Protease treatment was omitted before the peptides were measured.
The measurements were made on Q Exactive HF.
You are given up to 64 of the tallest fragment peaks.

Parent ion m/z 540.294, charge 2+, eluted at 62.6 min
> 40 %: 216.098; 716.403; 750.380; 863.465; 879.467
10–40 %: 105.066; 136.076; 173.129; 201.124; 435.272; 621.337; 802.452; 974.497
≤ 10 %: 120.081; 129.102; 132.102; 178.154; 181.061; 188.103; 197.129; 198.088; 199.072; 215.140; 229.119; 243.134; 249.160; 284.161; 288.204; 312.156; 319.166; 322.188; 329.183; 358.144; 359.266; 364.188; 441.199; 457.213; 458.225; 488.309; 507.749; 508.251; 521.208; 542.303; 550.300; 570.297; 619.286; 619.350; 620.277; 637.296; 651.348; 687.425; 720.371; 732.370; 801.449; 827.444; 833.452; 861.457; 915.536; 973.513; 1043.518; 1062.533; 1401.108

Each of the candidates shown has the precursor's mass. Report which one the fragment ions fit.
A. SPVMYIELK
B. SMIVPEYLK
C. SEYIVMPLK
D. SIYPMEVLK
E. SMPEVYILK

Answer: D
Matched b and y fragment ions: 1 for A, 0 for B, 0 for C, 7 for D and 0 for E.

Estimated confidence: 0.99
Peak identities: 879.47: y7 | 716.40: y6 | 173.13: a2 | 136.08: imm. Y | 201.12: b2 | 619.35: y5 | 457.21: int. PMEV | 129.10: y1-H2O | 570.30: int. PMEVL | 358.14: int. PME | 488.31: y4 | 861.46: y7-H2O | 364.19: b3 | 521.21: int. YPME | 359.27: y3